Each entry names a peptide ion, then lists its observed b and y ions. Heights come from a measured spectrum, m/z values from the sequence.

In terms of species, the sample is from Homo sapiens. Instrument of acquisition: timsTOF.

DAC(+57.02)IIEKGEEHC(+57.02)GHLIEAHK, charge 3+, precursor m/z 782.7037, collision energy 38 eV
284.1717 ... 100 = y2
887.4291 ... 96 = b8
460.1860 ... 93 = b4
730.3410 ... 89 = y12++
1000.5046 ... 85 = y17++
887.4205 ... 83 = y15++
347.1020 ... 76 = b3
597.3355 ... 72 = y5
943.9625 ... 69 = y16++
641.7902 ... 61 = b11++
444.2182 ... 58 = b8++
702.3127 ... 57 = b6
758.8517 ... 56 = y13++
1016.4717 ... 50 = b9
299.1714 ... 49 = y5++
830.4077 ... 45 = b7
904.4999 ... 45 = y8
1100.4991 ... 43 = b19++
573.2701 ... 39 = b5

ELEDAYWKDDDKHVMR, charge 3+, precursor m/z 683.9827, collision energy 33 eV
746.8537 ... 100 = y11++
372.1765 ... 84 = b3
665.3221 ... 77 = y10++
960.9491 ... 69 = y15++
904.4070 ... 64 = y14++
508.2349 ... 64 = y8++
782.3723 ... 57 = y12++
1143.5575 ... 56 = y9
839.8857 ... 51 = y13++
872.8943 ... 50 = b14++
558.2406 ... 46 = b5
542.2867 ... 45 = y4
393.2080 ... 45 = y6++
785.4087 ... 42 = y6
306.1594 ... 40 = y2
900.4356 ... 37 = y7
1015.4626 ... 36 = y8
243.1339 ... 36 = b2
405.2278 ... 34 = y3
670.3817 ... 34 = y5
572.2824 ... 6 = y9++

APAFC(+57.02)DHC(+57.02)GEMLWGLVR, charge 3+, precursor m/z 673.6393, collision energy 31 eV
974.4368 ... 100 = y16++
890.3918 ... 98 = y14++
1220.5914 ... 93 = y10
630.3722 ... 90 = y5
743.4563 ... 83 = y6
1060.5608 ... 78 = y9
925.9104 ... 77 = y15++
573.2106 ... 70 = b10++
444.2929 ... 62 = y4
679.3288 ... 60 = y11++
1003.5394 ... 24 = y8

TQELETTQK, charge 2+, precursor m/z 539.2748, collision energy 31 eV
230.1135 ... 100 = b2
477.2668 ... 92 = y4
719.3934 ... 85 = y6
931.4367 ... 79 = b8
359.1561 ... 62 = b3
702.3304 ... 56 = b6
848.4360 ... 53 = y7
376.2191 ... 49 = y3
601.2828 ... 37 = b5
976.4946 ... 22 = y8
606.3093 ... 18 = y5

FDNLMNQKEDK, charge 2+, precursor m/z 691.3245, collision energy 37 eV
647.3359 ... 100 = y5
892.4193 ... 87 = y7
735.3130 ... 83 = b6
863.3716 ... 77 = b7
519.2773 ... 70 = y4
377.1456 ... 55 = b3
1119.5463 ... 50 = y9
621.2701 ... 48 = b5
490.2296 ... 44 = b4
761.3788 ... 37 = y6
1005.5034 ... 10 = y8

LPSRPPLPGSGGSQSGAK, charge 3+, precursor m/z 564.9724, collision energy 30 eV
466.7253 ... 100 = y11++
691.3369 ... 73 = y8
790.4130 ... 71 = y17++
324.6950 ... 62 = b6++
932.4432 ... 62 = y11
741.8866 ... 55 = y16++
530.3009 ... 48 = b11++
648.3828 ... 47 = b6
458.2742 ... 45 = b9++
620.3200 ... 45 = y14++
577.2940 ... 45 = y6
761.4669 ... 44 = b7
211.1441 ... 41 = b2
835.3904 ... 38 = y10
381.2371 ... 36 = b7++
915.5411 ... 25 = b9
362.2034 ... 24 = y4
634.3155 ... 15 = y7
551.3300 ... 12 = b5
490.2620 ... 5 = y5